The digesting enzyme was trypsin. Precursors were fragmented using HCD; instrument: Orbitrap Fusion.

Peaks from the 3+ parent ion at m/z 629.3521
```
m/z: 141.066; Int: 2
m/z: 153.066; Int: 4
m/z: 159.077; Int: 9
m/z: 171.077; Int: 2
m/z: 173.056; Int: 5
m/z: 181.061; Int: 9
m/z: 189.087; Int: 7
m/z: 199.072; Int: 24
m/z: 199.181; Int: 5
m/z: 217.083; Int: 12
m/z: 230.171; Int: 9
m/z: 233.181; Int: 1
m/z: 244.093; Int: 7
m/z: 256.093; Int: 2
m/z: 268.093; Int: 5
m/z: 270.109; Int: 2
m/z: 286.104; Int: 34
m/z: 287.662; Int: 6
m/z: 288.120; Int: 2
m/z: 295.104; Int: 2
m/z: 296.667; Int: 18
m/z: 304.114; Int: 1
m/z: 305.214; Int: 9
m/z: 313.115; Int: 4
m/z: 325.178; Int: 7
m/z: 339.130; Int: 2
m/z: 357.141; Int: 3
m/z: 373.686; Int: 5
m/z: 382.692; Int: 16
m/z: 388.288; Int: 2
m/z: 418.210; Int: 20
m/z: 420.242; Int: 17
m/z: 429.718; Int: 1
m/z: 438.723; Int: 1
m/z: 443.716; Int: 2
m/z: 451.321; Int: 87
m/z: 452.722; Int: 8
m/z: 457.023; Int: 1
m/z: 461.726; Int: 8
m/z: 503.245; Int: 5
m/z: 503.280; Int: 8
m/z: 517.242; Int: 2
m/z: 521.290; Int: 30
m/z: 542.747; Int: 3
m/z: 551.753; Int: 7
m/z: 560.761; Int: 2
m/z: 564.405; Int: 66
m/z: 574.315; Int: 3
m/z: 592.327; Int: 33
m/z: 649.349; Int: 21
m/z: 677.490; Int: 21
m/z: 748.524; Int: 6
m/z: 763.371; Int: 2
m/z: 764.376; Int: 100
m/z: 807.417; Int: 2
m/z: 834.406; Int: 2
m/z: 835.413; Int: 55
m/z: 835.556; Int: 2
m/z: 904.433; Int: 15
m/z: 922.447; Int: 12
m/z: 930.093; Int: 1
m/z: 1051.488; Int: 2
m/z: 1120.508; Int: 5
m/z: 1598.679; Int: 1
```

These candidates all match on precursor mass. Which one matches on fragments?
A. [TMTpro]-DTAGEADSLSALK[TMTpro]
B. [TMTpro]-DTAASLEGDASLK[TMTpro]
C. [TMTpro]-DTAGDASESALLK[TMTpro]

Option C. The b and y ion matches total 8 for A, 5 for B and 13 for C.

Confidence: 99%
Annotated peaks: int AS-H2O 141.066, int AS 159.077, int GD 173.056, int SE-CO 189.087, int SE-H2O 199.072, int SE 217.083, int AGD 244.093, int ASE-H2O 270.109, int SES-H2O 286.104, int ASE 288.120, int SES 304.114, intact tag 305.214, b1 420.242, y1 451.321, b2-H2O 503.280, b2 521.290, y2 564.405, b3-H2O 574.315, b3 592.327, b4 649.349, y3 677.490, y4 748.524, b5 764.376, a6 807.417, b6 835.413, y5 835.556, b7-H2O 904.433, b7 922.447, b8 1051.488, b9-H2O 1120.508